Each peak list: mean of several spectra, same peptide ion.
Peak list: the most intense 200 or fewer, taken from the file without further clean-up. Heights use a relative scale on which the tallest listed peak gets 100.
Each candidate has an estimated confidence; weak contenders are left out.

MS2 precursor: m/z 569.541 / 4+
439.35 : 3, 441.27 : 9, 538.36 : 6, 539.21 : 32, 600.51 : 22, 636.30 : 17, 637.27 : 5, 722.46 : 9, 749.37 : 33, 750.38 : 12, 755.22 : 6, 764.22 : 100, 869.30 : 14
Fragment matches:
600.51  y10²⁺
764.22  y13²⁺
869.30  y15²⁺
539.21  b5
636.30  b6
749.37  b7
755.22  y13-H2O²⁺
441.27  b5-H3PO4
538.36  b6-H3PO4
637.27  b6+i
750.38  b7+i
Best candidate: KGS[Phospho]GEPLIDVHDLISDMIKK, 60%

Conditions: In terms of species, the sample is from Plasmodium falciparum. Dissociation method: CID. Expect fragment mass errors of up to 0.5 m/z.